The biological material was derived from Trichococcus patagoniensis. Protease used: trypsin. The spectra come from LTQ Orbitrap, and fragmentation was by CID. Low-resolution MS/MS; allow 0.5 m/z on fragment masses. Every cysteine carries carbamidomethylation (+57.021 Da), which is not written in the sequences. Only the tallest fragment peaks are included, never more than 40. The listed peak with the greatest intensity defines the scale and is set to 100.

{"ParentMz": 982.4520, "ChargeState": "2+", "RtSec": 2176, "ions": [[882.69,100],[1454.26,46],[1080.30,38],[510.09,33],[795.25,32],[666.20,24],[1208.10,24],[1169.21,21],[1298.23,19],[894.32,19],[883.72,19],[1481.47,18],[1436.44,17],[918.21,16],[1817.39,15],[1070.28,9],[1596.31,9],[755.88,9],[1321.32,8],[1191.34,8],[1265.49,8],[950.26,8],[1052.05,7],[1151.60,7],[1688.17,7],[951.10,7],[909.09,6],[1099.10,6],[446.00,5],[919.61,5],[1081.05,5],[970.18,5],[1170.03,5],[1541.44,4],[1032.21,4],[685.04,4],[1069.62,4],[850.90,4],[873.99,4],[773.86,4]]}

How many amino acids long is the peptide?
The peptide is 18 residues long.

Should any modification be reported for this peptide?
Yes, as follows: oxidation on M16.

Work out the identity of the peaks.
510.09	y4
666.20	y6 +GV
795.25	y7 +E
894.32	y8 +V
1080.30	y9 +W
1208.10	y10 +Q
1321.32	y11 +I
1481.47	y12 +C
1596.31	y13 +D
882.69	y15^2+ +PA
918.21	y16^2+ +A
755.88	b8
1070.28	b10 +QW
1169.21	b11 +V
1298.23	b12 +E
1454.26	b14 +GV
1541.44	b15 +S
1817.39	b17 +M[Oxidation]E
1191.34	y10-NH3
1052.05	b10-H2O
1436.44	b14-H2O
1170.03	b11 iso1

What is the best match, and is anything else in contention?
{"AGAPADCIQWVEGVSM[Oxidation]EK": "99%"}

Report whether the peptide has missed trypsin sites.
There are none.

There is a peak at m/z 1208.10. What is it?
For m/z 1208.10, the assignment is y10: the last 10 residues (QWVEGVSMEK), charge 1+.